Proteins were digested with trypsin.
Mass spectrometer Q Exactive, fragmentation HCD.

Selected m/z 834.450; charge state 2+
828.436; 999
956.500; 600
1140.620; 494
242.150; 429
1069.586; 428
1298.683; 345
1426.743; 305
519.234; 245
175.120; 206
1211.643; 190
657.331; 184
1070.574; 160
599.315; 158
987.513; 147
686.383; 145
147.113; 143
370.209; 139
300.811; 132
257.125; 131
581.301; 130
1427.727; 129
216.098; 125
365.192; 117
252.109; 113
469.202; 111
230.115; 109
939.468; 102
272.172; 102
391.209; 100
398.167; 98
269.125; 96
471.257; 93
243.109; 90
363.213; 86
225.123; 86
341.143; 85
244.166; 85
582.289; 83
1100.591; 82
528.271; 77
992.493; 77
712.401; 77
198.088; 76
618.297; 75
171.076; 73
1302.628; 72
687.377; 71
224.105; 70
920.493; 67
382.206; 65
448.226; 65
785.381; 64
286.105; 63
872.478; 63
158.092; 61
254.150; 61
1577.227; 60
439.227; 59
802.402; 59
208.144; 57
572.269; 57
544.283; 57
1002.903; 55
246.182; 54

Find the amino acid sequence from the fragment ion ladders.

Since the precursor at m/z 834.450 has charge 2+, its neutral mass is 1666.885 Da.

y series, C-terminal end first, starting from the mass of water plus a proton (19.018):
y1 175.120: +156.102 = R
y2 272.172: +97.052 = P
y4 519.234: +247.062 = a gap that may be C(+57.02) + S (this step gives no order)
y5 618.297: +99.063 = V
y7 828.436: +210.139 = a gap that may be L/I + P (this step gives no order)
y8 956.500: +128.064 = Q
y9 1069.586: +113.086 = L/I
y10 1140.620: +71.034 = A
y11 1211.643: +71.023 = A
y12 1298.683: +87.040 = S
y13 1426.743: +128.060 = Q
MH+ exceeds the last y ion by 241.15, corresponding to a gap that may be L/I + Q (this step gives no order)

In the b series, reading runs from the N-terminus and begins at a proton (1.007):
b2 242.150: +241.143 = a gap that may be L/I + Q (this step gives no order)
b3 370.209: +128.059 = Q
b5 528.271: +158.062 = a gap that may be A + S, or G + T (this step gives no order)
b6 599.315: +71.044 = A
b7 712.401: +113.086 = L/I

Reading, N- to C-terminus: [241.143]QSAALQ[210.139]V[247.062]PR (unresolved stretches are given as masses). Each L may be isoleucine.

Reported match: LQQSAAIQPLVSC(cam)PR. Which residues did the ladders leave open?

The gap of 241.143 is LQ, calculated 241.143.
The gap of 210.139 is PL, calculated 210.137.
The gap of 247.062 is SC(cam), calculated 247.063.
Whole peptide: calculated 1666.882 Da, measured 1666.885.

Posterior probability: 99%
Peak assignments: 175.120 -> y1, 272.172 -> y2, 519.234 -> y4, 618.297 -> y5, 828.436 -> y7, 956.500 -> y8, 1069.586 -> y9, 1140.620 -> y10, 1211.643 -> y11, 1298.683 -> y12, 1426.743 -> y13, 242.150 -> b2, 370.209 -> b3, 528.271 -> b5, 599.315 -> b6, 712.401 -> b7, 158.092 -> y1-NH3, 939.468 -> y8-NH3, 225.123 -> b2-NH3, 439.227 -> b4-H2O, 581.301 -> b6-H2O, 582.289 -> b6-NH3, 920.493 -> b9-NH3, 198.088 -> int QS-H2O, 216.098 -> int QS, 230.115 -> int SAA, 257.125 -> int QQ